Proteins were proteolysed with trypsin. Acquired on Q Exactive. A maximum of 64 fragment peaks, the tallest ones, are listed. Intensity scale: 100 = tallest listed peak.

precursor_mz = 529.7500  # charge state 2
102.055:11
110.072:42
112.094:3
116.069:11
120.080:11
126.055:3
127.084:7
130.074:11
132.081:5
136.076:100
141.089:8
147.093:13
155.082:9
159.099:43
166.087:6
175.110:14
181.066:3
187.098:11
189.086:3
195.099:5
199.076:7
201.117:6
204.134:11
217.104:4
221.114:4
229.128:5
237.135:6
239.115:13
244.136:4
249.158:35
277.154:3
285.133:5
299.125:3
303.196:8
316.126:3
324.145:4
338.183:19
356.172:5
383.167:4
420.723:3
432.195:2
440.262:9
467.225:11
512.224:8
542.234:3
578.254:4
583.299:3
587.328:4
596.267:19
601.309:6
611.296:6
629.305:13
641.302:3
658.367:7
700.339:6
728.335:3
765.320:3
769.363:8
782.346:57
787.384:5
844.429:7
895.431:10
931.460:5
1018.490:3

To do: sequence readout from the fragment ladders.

The neutral mass is 1057.485 Da for the 2+ precursor at m/z 529.7500.

Stepping through the y ions from the C-terminus, beginning from water plus a proton (19.018):
y2 338.183: +319.165 = a gap (could be R + Y, in either order)
y3 467.225: +129.042 = E
y4 596.267: +129.042 = E
y5 782.346: +186.079 = W
y6 895.431: +113.085 = L/I
Between the last y ion and the whole peptide (MH+): 163.06 = Y

From these steps alone: YLWEE(319.165 Da). Each L may be isoleucine.

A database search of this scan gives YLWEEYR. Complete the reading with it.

- YR: calculated 319.164, observed 319.165
Whole peptide: calculated 1057.487 Da, measured 1057.485.

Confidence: 99%
Peak annotations: imm. E = 102.055; imm. Y = 136.076; a2 = 249.158; b2 = 277.154; y2 = 338.183; y5-NH3^2+ = 383.167; y3 = 467.225; y4-H2O = 578.254; y4 = 596.267; y5-NH3 = 765.320; y5 = 782.346; y6 = 895.431